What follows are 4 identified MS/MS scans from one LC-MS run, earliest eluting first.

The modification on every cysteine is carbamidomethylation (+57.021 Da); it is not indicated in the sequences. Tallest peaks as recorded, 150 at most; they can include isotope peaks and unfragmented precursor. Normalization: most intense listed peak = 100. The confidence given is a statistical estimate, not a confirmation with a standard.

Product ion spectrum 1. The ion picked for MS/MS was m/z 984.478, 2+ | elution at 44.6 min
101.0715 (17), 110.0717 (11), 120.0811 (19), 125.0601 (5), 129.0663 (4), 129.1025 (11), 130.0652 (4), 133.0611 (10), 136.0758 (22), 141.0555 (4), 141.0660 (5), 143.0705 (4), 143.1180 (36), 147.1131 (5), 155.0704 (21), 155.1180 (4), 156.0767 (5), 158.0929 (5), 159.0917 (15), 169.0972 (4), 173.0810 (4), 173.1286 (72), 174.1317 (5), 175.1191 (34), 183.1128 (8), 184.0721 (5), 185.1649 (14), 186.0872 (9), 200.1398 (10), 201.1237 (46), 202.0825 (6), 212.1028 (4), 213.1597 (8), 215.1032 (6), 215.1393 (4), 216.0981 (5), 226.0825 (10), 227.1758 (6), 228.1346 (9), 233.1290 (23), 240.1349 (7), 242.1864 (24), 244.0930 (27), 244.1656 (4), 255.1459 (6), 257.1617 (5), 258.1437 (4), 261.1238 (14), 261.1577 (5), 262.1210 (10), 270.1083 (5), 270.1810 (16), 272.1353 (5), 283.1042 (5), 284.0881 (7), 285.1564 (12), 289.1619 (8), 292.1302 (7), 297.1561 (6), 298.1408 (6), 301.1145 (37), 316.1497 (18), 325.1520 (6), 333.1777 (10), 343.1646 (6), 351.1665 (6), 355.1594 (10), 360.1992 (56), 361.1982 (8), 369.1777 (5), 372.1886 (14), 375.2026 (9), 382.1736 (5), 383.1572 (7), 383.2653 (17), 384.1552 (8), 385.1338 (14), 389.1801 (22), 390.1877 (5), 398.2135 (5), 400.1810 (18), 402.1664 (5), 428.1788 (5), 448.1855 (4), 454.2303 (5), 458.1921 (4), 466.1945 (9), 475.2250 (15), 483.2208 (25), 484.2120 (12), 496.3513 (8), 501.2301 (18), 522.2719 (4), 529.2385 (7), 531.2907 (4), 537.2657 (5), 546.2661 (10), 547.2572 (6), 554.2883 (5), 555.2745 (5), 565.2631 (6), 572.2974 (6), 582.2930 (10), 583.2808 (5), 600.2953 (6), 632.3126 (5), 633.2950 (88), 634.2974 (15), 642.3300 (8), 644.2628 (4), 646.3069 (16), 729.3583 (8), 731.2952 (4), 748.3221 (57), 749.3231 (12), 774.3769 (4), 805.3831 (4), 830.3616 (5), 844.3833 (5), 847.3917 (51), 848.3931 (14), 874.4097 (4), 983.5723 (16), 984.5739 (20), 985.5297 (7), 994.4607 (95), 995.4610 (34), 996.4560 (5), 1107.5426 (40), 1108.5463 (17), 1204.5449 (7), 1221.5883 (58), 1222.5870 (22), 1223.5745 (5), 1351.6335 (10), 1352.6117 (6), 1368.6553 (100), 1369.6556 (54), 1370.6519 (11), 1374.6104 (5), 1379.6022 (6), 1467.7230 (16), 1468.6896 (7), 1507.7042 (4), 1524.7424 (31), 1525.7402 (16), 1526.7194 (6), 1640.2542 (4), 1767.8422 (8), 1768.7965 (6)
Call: TVDQGVFNLFVDSADANR [99%]
Formula: C85H130N24O30
Calculated monoisotopic mass: 1966.9385 Da
Bonds covered: 16 of 17
Order not fixed by the main ion series: T1-V2
Annotation: y12 (1368.66), y9 (994.46), y6 (633.30), a2 (173.13), y11 (1221.59), y7 (748.32), y3 (360.20), y12 iso1 (1369.66), y8 (847.39), b2 (201.12), y10 (1107.54), int(DQG) (301.11), y9 iso1 (995.46), y1 (175.12), y14 (1524.74), int(DQ) (244.09), b5-H2O (483.22), y11 iso1 (1222.59), imm. F (120.08), int(VDQG) (400.18), b5 (501.23), b3 (316.15), imm. Q (101.07), y10 iso1 (1108.55), y14 iso1 (1525.74), y13 (1467.72), y6 iso1 (634.30), y4 (475.23), y8 iso1 (848.39), y7 iso1 (749.32), int(QGV) (285.16), y12 iso2 (1370.65), b6-H2O (582.29), y12-NH3 (1351.63), int(NL-CO) (200.14), y5 (546.27), int(FN) (262.12), int(QG) (186.09), int(FNL) (375.20), int(NL) (228.13), y2 (289.16), y16 (1767.84), b7-H2O (729.36), b2-H2O (183.11), y5-NH3 (529.24), b6 (600.30), int(VD) (215.10), b3-H2O (298.14), y1-NH3 (158.09), y2-NH3 (272.14), y9 iso2 (996.46), a2 iso1 (174.13), b8-NH3 (844.38), int(LF) (261.16), y8-NH3 (830.36), int(DQ-CO) (216.10), y7-NH3 (731.30), int(FNLF) (522.27)

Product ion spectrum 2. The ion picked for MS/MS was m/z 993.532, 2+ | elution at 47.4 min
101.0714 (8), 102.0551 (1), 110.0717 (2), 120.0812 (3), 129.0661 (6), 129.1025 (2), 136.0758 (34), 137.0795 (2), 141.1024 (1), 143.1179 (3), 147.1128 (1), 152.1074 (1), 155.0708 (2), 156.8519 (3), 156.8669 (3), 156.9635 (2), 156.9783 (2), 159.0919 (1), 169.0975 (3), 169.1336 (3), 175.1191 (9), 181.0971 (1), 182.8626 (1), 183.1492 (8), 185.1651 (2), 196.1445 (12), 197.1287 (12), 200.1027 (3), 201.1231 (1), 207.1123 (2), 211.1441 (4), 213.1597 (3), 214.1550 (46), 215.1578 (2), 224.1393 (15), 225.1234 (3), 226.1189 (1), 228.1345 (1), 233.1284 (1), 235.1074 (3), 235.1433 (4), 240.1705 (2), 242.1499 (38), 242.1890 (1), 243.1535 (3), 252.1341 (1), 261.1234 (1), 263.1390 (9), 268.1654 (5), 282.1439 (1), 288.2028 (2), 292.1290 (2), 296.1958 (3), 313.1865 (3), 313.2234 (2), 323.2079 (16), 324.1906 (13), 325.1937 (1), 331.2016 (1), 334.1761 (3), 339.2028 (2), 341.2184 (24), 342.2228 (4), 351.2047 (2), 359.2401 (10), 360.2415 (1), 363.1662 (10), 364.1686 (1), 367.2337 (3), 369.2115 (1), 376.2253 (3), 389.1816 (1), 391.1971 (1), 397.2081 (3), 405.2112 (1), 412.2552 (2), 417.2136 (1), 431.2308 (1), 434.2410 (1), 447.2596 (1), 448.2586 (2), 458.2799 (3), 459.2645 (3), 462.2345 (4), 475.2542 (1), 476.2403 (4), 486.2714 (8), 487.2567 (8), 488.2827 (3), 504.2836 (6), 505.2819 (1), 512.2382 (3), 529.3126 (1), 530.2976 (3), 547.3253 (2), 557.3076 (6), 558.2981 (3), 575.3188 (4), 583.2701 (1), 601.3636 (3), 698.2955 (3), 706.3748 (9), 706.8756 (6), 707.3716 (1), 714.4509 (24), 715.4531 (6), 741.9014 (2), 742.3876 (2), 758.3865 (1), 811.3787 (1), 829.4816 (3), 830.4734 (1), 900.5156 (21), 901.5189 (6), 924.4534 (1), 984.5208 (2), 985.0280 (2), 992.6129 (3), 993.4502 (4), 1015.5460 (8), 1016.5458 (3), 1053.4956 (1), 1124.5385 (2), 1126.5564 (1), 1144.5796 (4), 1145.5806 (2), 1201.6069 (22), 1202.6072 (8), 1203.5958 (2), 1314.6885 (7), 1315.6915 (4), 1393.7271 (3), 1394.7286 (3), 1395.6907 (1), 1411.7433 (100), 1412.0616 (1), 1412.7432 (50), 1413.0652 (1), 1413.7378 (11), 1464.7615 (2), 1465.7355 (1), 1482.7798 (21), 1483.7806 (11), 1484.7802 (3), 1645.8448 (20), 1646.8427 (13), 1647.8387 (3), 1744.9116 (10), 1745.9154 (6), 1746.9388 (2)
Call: QIVYAPLGEDADLLEAIR [99%]
Formula: C89H144N22O29
Calculated monoisotopic mass: 1985.0470 Da
Bonds covered: 16 of 17
Protein match: ATP phosphoribosyltransferase regulatory subunit (hisZ, A0A177N410)
Order not fixed by the main ion series: Q1-I2
Annotation: y13 (1411.74), y13 iso1 (1412.74), a2 (214.16), b2 (242.15), imm. Y (136.08), y6 (714.45), b3 (341.22), y11 (1201.61), y14 (1482.78), y8 (900.52), y15 (1645.84), b3-H2O (323.21), b2-H2O (224.14), b3-NH3 (324.19), y15 iso1 (1646.84), y14 iso1 (1483.78), y13 iso2 (1413.74), y3 (359.24), y16 (1744.91), y1 (175.12), y13²⁺ (706.37), int(VY) (263.14), a1 (101.07), y11 iso1 (1202.61), b4-NH3 (487.26), y9 (1015.55), b4-H2O (486.27), int(PL-CO) (183.15), y12 (1314.69), b4 (504.28), y6 iso1 (715.45), y13²⁺ iso1 (706.88), y8 iso1 (901.52), b5-H2O (557.31), y16 iso1 (1745.92), int(PLG) (268.17), int(VY-CO) (235.14), y10 (1144.58), int(PL) (211.14), y12 iso1 (1315.69), b5 (575.32), b3 iso1 (342.22), b2-NH3 (225.12), y13-H2O (1393.73), y7 (829.48), y5 (601.36), y4 (488.28), y15 iso2 (1647.84), int(YA) (235.11), b2 iso1 (243.15), int(AP) (169.10), y9 iso1 (1016.55), int(IV) (213.16), b5-NH3 (558.30), int(IVY) (376.23), int(PLGED) (512.24), int(VYA) (334.18), y14 iso2 (1484.78), y13-H2O iso1 (1394.73), int(PLGE) (397.21), a2 iso1 (215.16), y14-H2O (1464.76), parent-H2O²⁺ iso1 (985.03), int(YA-CO) (207.11), parent-H2O²⁺ (984.52), y10 iso1 (1145.58), imm. Y iso1 (137.08), a5 (547.33), y2 (288.20), int(IV-CO) (185.17), a3 (313.22), int(APLG) (339.20), int(IVYA) (447.26), y3 iso1 (360.24), int(AP-CO) (141.10), b3-NH3 iso1 (325.19), int(VYAP) (431.23), y13²⁺ iso2 (707.37), int(PLGEDA) (583.27), b4 iso1 (505.28), imm. E (102.06)

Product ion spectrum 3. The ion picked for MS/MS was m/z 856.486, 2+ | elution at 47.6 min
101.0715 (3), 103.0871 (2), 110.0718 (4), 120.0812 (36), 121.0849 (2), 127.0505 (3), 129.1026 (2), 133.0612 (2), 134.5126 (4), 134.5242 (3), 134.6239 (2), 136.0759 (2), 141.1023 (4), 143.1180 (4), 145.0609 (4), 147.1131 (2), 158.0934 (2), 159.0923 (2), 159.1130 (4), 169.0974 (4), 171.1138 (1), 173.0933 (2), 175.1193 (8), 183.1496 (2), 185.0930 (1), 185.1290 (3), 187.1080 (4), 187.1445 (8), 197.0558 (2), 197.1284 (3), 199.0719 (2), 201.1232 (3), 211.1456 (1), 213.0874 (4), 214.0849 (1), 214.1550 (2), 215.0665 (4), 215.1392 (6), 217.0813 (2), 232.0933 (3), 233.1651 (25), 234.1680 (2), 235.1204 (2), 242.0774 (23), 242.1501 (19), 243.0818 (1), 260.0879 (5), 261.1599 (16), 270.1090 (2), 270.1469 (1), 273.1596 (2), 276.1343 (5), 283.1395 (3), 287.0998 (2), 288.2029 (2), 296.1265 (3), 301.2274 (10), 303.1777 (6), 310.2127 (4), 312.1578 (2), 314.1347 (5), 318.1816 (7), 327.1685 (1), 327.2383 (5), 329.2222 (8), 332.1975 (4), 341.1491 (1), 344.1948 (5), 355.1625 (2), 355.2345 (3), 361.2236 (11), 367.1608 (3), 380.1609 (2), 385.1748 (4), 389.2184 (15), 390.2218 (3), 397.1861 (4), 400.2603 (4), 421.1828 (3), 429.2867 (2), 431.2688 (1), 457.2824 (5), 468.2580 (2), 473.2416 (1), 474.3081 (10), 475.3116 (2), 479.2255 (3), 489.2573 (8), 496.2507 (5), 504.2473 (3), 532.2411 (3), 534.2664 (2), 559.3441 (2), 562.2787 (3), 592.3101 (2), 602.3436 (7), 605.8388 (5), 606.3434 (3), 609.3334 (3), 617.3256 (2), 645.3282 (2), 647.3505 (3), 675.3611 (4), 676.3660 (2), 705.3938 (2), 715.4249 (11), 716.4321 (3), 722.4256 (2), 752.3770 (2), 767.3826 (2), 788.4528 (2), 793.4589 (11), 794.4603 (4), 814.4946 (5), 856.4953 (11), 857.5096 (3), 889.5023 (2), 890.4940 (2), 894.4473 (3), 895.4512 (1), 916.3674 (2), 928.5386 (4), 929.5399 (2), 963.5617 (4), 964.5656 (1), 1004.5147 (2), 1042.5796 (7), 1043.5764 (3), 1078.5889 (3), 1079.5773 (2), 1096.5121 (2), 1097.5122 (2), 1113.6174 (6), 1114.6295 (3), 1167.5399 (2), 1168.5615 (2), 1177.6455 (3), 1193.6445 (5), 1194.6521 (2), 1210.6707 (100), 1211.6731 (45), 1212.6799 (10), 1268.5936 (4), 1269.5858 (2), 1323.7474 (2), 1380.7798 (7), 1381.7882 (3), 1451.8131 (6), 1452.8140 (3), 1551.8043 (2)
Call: FLAGLPANNVLLWGAR [99%]
Formula: C81H126N22O19
Calculated monoisotopic mass: 1710.9570 Da
Bonds covered: 13 of 15
Order not fixed by the main ion series: F1-L2, G14-A15
Annotation: y11 (1210.67), y11 iso1 (1211.67), imm. F (120.08), a2 (233.17), int(LAG) (242.15), b2 (261.16), b4 (389.22), y6 (715.42), a4 (361.22), y11 iso2 (1212.68), y1 (175.12), y4 (489.26), y13 (1380.78), y9 (1042.58), y5 (602.34), y14 (1451.81), y3 (303.18), y10 (1113.62), y11²⁺ (605.84), int(PANNV) (496.25), y7 (814.49), y11-NH3 (1193.64), y8 (928.54), int(PA) (169.10), int(PANN) (397.19), int(PA-CO) (141.10), int(GL-CO) (143.12), b3 (332.20), y14 iso1 (1452.81), y9 iso1 (1043.58), int(PANNVL) (609.33), y13 iso1 (1381.79), b4 iso1 (390.22), y10 iso1 (1114.63), int(LAGL) (355.23), int(PAN) (283.14), y6 iso1 (716.43), y11²⁺ iso1 (606.34), int(LA) (185.13), int(LP-CO) (183.15), a2 iso1 (234.17), imm. W (159.09), imm. F iso1 (121.08), y8 iso1 (929.54), y11-NH3 iso1 (1194.65), y12 (1323.75), y1-NH3 (158.09), int(LP) (211.15), int(GL) (171.11)

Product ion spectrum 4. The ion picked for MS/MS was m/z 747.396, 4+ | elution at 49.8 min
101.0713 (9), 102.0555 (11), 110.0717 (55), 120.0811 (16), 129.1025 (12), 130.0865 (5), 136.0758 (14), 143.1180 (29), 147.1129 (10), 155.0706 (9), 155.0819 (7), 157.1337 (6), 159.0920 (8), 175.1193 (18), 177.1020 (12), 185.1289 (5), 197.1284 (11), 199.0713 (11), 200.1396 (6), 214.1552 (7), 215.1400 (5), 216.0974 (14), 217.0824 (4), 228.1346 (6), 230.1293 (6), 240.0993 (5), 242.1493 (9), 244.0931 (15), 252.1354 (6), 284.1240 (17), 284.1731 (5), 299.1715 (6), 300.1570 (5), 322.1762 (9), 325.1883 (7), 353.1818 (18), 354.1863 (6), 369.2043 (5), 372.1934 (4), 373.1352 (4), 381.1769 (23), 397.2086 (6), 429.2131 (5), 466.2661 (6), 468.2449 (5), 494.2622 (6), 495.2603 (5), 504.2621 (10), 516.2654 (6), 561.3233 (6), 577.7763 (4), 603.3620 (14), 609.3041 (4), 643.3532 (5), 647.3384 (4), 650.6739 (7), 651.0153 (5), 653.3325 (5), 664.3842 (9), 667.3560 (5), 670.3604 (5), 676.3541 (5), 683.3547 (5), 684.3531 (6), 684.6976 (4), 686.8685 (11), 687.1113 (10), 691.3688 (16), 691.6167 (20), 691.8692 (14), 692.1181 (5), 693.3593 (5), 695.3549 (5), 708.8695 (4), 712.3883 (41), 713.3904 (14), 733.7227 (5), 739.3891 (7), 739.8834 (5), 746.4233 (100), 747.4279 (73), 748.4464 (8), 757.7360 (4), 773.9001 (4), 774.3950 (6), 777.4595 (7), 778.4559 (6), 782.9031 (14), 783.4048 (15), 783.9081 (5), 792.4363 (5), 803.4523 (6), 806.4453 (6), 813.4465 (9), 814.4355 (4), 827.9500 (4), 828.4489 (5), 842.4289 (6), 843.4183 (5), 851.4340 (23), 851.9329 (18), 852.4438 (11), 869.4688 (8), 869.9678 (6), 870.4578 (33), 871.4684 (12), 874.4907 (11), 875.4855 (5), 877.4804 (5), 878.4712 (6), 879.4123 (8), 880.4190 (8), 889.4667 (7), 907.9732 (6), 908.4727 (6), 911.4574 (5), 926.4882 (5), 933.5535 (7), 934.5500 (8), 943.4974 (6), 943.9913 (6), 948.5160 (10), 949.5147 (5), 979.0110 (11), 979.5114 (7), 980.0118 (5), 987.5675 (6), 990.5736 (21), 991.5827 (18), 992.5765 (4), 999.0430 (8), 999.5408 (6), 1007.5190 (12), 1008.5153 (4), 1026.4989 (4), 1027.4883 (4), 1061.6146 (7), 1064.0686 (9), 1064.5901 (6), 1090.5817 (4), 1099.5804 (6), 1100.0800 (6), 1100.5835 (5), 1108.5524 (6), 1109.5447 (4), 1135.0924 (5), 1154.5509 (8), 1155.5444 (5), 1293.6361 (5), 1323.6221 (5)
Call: (-17.03)-QLPPGELAAGLAALHSALNATHGTPVFGHR [99%]
Formula: C134H208N40O38
Calculated monoisotopic mass: 2985.5573 Da
Bonds covered: 20 of 29
Protein match: MxaA protein (A1356_03185, A0AA91D7W4)
Order not fixed by the main ion series: Q1-L2, P4-L7, G10-L11, A17-L18, N19-A20, P25-V26, G28-H29
Annotation: imm. H (110.07), y6 (712.39), y8 (870.46), y16²⁺ (851.43), int(PPGE) (381.18), y28⁴⁺ iso1 (691.62), y1 (175.12), y16²⁺ iso1 (851.93), int(PGE) (284.12), y28⁴⁺ (691.37), imm. F (120.08), y15²⁺ iso1 (783.40), y15²⁺ (782.90), y6 iso1 (713.39), y28⁴⁺ iso2 (691.87), y8 iso1 (871.47), y9 (1007.52), y19²⁺ (979.01), imm. E (102.06), a2 (197.13), y9²⁺ (504.26), y21²⁺ (1064.07), b3 (322.18), imm. Q (101.07), int(AGL) (242.15), y7 (813.45), y19²⁺ iso1 (979.51), y14²⁺ (739.39), y4 (516.27), int(PPGEL) (494.26), int(ALN) (299.17), y22²⁺ (1099.58), y17²⁺ iso1 (908.47), b9-H2O (842.43), y18²⁺ (943.50), int(PPG) (252.14), y15-NH3²⁺ (774.40), y10 (1108.55), int(PGEL) (397.21), y18²⁺ iso1 (943.99), y22²⁺ iso1 (1100.08), y17²⁺ (907.97), b9-NH3 (843.42), y6-NH3 (695.35), y15²⁺ iso2 (783.91), y19²⁺ iso2 (980.01), y22²⁺ iso2 (1100.58), y23²⁺ (1135.09), y3 (369.20), y28⁴⁺ iso3 (692.12), y12 (1293.64), int(PGELA) (468.24), int(GEL) (300.16), y15-H2O²⁺ (773.90), y9 iso1 (1008.52), y22-H2O²⁺ (1090.58)

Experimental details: Derived from Methylomonas sp. Recorded for this sample: strain: DH-1; material: cells; medium: nitrate mineral salts medium with 20% methane. Proteins were proteolysed with trypsin. The measurements used Q Exactive Plus as the mass spectrometer and HCD for fragmentation.